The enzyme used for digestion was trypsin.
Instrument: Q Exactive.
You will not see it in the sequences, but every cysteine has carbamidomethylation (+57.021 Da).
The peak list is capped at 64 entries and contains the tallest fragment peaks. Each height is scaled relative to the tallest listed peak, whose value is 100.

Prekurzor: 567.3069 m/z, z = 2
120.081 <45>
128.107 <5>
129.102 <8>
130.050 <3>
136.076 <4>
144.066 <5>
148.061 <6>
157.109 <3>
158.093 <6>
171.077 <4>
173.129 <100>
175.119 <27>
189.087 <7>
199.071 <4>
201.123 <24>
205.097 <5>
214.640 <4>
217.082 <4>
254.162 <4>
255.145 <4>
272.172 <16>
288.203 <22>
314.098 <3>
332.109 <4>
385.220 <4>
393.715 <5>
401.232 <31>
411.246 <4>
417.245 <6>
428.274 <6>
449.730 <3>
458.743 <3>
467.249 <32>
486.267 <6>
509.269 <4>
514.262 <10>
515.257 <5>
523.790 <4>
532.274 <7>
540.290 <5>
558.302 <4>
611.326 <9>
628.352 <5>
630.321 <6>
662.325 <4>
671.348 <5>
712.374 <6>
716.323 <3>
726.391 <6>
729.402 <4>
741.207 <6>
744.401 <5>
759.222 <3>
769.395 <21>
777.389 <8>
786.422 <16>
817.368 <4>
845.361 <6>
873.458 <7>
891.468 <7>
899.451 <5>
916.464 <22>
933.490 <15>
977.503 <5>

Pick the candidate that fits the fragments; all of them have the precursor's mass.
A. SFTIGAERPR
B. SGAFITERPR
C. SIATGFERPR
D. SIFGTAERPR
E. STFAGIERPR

D
b and y ion matches: 5 for A, 4 for B, 7 for C, 11 for D and 5 for E.

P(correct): 99%
Explained peaks: 175.119 = y1, 272.172 = y2, 428.274 = y3, 628.352 = y5, 729.402 = y6, 786.422 = y7, 393.715 = y7²⁺, 933.490 = y8, 467.249 = y8²⁺, 523.790 = y9²⁺, 201.123 = b2, 157.109 = y1-H2O, 158.093 = y1-NH3, 254.162 = y2-H2O, 255.145 = y2-NH3, 411.246 = y3-NH3, 540.290 = y4-NH3, 611.326 = y5-NH3, 712.374 = y6-NH3, 769.395 = y7-NH3, 916.464 = y8-NH3, 173.129 = a2, 558.302 = parent-H2O²⁺, 205.097 = internal FG, 120.081 = imm(F)